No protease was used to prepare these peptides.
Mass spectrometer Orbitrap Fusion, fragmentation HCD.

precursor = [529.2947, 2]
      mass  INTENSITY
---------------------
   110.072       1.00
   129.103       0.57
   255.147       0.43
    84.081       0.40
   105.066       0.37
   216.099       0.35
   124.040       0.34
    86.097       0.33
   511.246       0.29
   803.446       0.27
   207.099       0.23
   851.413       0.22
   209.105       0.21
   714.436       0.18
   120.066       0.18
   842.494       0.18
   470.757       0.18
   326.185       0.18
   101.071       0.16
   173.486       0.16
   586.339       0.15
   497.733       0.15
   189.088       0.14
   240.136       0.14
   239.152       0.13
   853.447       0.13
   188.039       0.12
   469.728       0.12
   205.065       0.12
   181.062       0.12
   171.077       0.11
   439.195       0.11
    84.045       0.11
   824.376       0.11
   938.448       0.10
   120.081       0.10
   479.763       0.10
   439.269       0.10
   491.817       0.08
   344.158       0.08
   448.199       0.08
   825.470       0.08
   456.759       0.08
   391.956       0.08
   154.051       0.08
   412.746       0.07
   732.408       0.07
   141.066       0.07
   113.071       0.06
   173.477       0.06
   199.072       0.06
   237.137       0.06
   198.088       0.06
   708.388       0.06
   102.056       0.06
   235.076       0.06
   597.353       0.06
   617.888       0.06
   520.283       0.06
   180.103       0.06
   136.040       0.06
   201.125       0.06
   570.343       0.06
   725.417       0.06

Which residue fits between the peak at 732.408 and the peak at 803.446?
Spacing 71.038 -> alanine (A), residue mass 71.037.

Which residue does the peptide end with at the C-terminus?
Valine [V].

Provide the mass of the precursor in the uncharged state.
1056.575 Da = 2 × (m/z − 1.00728).

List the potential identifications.
SQQKFIAHV [0.99]

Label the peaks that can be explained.
immonium Q-NH3 84.045 | immonium K-NH3 84.081 | immonium L/I 86.097 | immonium Q 101.071 | immonium H 110.072 | immonium F 120.081 | b2-H2O 198.088 | b2-NH3 199.072 | b2 216.099 | y2-H2O 237.137 | y2 255.147 | y3 326.185 | b3 344.158 | y4 439.269 | b8²⁺ 470.757 | y5 586.339 | y6 714.436 | b6 732.408 | b7 803.446 | y7-NH3 825.470 | y7 842.494

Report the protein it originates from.
Pre-mRNA-splicing factor ISY1 homolog (ISY1, Q9ULR0), residues 235 to 243.